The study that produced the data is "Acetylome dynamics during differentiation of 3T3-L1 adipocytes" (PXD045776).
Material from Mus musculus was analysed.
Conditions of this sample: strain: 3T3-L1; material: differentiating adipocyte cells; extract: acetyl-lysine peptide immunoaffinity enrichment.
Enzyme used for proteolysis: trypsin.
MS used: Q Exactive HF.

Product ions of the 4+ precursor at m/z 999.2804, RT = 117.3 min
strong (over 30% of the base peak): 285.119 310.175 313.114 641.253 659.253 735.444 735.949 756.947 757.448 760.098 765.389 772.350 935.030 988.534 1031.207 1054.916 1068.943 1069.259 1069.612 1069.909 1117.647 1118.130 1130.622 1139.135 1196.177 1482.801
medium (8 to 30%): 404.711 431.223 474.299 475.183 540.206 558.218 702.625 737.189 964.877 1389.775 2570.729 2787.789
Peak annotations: y2 +YK = 310.18, y12 2+ = 756.95, y19 2+ = 1139.14, y23 2+ = 1389.78, y26 3+ +EAL = 1031.21, b6 = 475.18, y19-NH3 2+ = 1130.62, b4-H2O = 313.11, b7-H2O = 558.22, b8-H2O = 659.25, b9-H2O = 772.35, y12 2+ 13C = 757.45
Likeliest peptide: DGSASGTTLLEALDC[Carbamidomethyl]ILPPTRPTDK[Carbamyl]PLRLPLQDVYK
Probability correct: 35%
Lower-ranked matches: none of these - 65%